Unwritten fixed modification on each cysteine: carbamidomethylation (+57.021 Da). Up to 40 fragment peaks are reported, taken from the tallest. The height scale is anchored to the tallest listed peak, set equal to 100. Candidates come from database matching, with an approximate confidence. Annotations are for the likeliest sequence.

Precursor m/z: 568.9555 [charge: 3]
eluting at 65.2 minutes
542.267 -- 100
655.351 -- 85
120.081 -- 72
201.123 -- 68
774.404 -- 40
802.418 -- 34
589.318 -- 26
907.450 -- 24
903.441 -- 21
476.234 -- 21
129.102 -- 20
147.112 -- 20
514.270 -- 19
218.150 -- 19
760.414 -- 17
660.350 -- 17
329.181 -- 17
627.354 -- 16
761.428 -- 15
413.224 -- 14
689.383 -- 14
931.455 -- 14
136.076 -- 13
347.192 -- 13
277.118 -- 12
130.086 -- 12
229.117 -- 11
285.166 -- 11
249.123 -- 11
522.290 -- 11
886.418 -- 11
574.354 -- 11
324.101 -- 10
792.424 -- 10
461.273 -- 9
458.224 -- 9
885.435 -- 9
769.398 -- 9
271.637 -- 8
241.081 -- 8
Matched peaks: {"b4+": 542.267, "b5+": 655.351, "imm F": 120.081, "y2-NH3+": 201.123, "y7+": 774.404, "b6+": 802.418, "y5+": 589.318, "y8+": 903.441, "y4+": 476.234, "y1-H2O+": 129.102, "y1+": 147.112, "a4+": 514.270, "y2+": 218.150, "y6+": 660.350, "y3-H2O+": 329.181, "a5+": 627.354, "b3+": 413.224, "b7+": 931.455, "y3+": 347.192, "internal FE": 277.118, "y1-NH3+": 130.086, "b2+": 285.166, "internal FE-CO": 249.123, "y8-NH3+": 886.418, "y4-H2O+": 458.224, "y8-H2O+": 885.435, "b4++": 271.637}
Leading candidate: RQQELFENALEEAK, 0.99
Modifications: none; Formula: C73H117N21O26; Calculated monoisotopic mass: 1703.8479 Da; Mass error: -1.9 ppm; Bond coverage: 12 of 13; Protein's organism: Saccharomyces cerevisiae

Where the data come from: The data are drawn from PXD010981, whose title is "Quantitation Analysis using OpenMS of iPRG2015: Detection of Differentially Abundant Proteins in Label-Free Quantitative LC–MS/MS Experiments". Taxonomy: Saccharomyces cerevisiae. Sample details: strain: S288c (ATCC 204508); material: tryptic digest of whole cells with spiked-in protein digests; spike-in mixture: sample 1. Peptides were produced with trypsin as the protease. Setup: Q Exactive, HCD.